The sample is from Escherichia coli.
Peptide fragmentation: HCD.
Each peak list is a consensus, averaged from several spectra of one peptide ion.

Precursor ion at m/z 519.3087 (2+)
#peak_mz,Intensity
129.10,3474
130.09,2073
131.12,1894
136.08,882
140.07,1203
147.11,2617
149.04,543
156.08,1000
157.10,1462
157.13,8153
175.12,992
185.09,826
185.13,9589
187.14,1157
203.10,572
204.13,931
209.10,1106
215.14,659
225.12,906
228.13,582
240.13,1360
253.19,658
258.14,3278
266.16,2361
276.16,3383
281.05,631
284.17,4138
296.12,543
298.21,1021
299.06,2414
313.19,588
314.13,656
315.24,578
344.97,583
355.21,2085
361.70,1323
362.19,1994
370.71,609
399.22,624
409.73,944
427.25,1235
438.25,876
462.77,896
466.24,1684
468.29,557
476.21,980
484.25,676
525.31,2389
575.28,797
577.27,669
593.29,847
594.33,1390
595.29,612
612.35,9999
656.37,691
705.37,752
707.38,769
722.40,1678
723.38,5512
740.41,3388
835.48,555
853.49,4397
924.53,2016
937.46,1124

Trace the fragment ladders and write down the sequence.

With a charge of 2+, the precursor at m/z 519.3087 amounts to 1036.603 Da as a neutral molecule.

From the C-terminus, the y series, with water plus one proton (19.018) as its origin:
y1 147.11: +128.09 = K
y2 284.17: +137.06 = H
y3 355.21: +71.04 = A
y4 468.29: +113.08 = L/I
y5 525.31: +57.02 = G
y6 612.35: +87.04 = S
y7 740.41: +128.06 = Q
y8 853.49: +113.08 = L/I
y9 924.53: +71.04 = A
Intact peptide (MH+) less the final y ion: 113.08 = L/I

The b ladder begins at 1.007 (a proton) and is read from the N-terminus:
b2 185.13: +184.12 = tentatively A + L/I, order unknown
b3 298.21: +113.08 = L/I

The matched peptide is LALQSGLAHK, calculated mass 1036.603 Da. The masses do not tell L from I, so that choice is not read from the ladders.

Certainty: near certain, 99%
Fragment assignments:
| m/z | ion |
|---|---|
| 129.10 | y1-18 |
| 130.09 | y1-17 |
| 147.11 | y1 |
| 157.13 | a2 |
| 185.13 | b2 |
| 209.10 | AH internal |
| 240.13 | SGL-18 internal |
| 258.14 | SGL internal |
| 266.16 | y2-18 |
| 284.17 | y2 |
| 298.21 | b3 |
| 313.19 | ALQ internal |
| 355.21 | y3 |
| 361.70 | y7-18(2+) |
| 362.19 | y7-17(2+) |
| 370.71 | y7(2+) |
| 427.25 | y8(2+) |
| 462.77 | y9(2+) |
| 468.29 | y4 |
| 525.31 | y5 |
| 612.35 | y6 |
| 722.40 | y7-18 |
| 723.38 | y7-17 |
| 740.41 | y7 |
| 835.48 | y8-18 |
| 853.49 | y8 |
| 924.53 | y9 |